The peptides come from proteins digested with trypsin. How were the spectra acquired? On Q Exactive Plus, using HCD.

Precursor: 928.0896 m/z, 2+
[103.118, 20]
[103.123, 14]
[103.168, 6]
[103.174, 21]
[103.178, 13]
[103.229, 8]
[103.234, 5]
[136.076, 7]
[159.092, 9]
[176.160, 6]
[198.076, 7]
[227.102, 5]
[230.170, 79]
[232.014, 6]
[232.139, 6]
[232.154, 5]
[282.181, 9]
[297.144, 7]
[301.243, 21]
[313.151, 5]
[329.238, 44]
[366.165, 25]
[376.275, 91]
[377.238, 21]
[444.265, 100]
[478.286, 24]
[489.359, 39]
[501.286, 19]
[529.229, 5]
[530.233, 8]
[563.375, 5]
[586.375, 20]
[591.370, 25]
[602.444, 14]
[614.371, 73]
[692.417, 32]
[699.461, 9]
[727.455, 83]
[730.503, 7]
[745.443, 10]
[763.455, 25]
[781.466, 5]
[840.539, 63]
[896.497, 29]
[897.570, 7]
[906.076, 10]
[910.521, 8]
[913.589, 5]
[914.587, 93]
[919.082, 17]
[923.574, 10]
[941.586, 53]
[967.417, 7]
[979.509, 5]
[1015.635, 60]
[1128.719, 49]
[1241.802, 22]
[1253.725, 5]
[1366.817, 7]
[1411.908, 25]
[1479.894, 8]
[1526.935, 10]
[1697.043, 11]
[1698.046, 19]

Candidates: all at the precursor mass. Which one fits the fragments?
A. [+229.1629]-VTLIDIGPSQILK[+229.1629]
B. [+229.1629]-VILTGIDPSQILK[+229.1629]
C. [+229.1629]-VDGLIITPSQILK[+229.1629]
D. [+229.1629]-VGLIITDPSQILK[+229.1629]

Candidate C.

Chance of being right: 99%
Fragment annotation: 376.28 y1, 489.36 y2, 602.44 y3, 730.50 y4, 914.59 y6, 1015.64 y7, 1128.72 y8, 1241.80 y9, 1411.91 y11, 1526.94 y12, 329.24 b1, 444.27 b2, 501.29 b3, 614.37 b4, 727.46 b5, 840.54 b6, 941.59 b7, 1253.73 b10, 1366.82 b11, 1479.89 b12, 923.57 b7-H2O, 301.24 a1, 586.38 a4, 699.46 a5, 913.59 a7, 919.08 precursor-H2O²⁺, 313.15 PSQ internal, 230.17 intact tag